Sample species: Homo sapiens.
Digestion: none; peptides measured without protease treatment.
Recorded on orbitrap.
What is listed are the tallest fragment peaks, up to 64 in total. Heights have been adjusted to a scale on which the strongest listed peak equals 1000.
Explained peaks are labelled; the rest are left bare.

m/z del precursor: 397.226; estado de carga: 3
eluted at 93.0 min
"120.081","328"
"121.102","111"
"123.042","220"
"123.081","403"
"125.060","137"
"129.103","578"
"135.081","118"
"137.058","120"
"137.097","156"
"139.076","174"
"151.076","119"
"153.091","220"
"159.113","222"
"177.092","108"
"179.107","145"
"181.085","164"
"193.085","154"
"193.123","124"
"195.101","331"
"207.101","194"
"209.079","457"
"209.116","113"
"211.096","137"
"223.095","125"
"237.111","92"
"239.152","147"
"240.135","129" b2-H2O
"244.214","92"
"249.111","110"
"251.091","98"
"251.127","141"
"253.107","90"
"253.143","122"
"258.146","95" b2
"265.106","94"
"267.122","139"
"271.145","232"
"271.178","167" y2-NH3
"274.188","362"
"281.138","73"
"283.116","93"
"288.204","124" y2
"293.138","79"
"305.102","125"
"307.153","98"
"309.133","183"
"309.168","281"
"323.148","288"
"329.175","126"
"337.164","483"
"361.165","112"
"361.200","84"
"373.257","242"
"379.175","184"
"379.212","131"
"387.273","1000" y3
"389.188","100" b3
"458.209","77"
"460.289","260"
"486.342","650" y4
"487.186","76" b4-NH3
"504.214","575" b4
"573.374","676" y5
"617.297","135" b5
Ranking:
  KEMDLSVVRL | 0.99
PTMs: none
Elemental formula: C51H92N14O16S
Calculated mass: 1188.6536 Da
Backbone bonds with an ion: 7 of 9
Protein: Nuclear factor NF-kappa-B p105 subunit (NFKB1, P19838)
Location: 205-214